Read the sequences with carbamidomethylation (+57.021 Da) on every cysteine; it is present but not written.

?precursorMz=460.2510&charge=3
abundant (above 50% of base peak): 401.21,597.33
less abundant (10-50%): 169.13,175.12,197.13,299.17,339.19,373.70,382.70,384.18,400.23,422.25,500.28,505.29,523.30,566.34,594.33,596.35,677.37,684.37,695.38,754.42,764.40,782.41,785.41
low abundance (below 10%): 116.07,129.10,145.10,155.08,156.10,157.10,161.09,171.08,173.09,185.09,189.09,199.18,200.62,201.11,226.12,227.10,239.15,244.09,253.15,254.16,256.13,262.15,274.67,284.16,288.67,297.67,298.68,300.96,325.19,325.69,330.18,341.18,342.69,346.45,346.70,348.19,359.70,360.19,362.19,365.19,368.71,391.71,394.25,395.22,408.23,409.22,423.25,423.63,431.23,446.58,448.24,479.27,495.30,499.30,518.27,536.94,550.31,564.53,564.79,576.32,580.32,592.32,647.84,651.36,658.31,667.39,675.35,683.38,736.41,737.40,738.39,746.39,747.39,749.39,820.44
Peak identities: y(1)+ (175.12) | y(3)+ (401.21) | y(3)++ (201.11) | y(4)+ (500.28) | y(5)+ (597.33) | y(5)++ (299.17) | y(6)+ (684.37) | y(6)++ (342.69) | y(7)+ (785.41) | b(2)+ (254.16) | b(4)+ (422.25) | b(5)+ (523.30) | b(5)++ (262.15) | b(6)+ (594.33) | b(6)++ (297.67) | b(7)+ (695.38) | b(7)++ (348.19) | b(8)+ (782.41) | b(8)++ (391.71) | y(3)-NH3+ (384.18) | b(5)-H2O+ (505.29) | b(5)-H2O++ (253.15) | b(6)-H2O++ (288.67) | b(7)-H2O+ (677.37) | b(7)-H2O++ (339.19) | b(8)-H2O+ (764.40) | b(8)-H2O++ (382.70) | b(9)-H2O++ (431.23) | a(4)+ (394.25) | a(5)+ (495.30) | a(6)+ (566.34) | a(8)+ (754.42) | int AT-CO (145.10) | int AT-H2O (155.08) | int SP-CO (157.10) | int TS-CO (161.09) | int PV-CO (169.13) | int TS-H2O (171.08) | int AT (173.09) | int SP (185.09) | int TS (189.09) | int PV (197.13) | int PQ[Deamidated] (227.10) | int SPV (284.16) | int PATA (341.18)
Peptide matches:
- RPPATATSPVPQ[Deamidated]R (confidence 99%)
PTMs: deamidation on Q12
Chemical formula: C59H99N19O19
Error: -3.8 ppm
Matched intensity: 74%
Backbone bonds with an ion: 9 of 12
Order not fixed by the main ion series: R1-P2, P3-A4, P11-Q12

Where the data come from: Taxonomy: Homo sapiens. Protein digestion was performed with trypsin. Ions fragmented via HCD.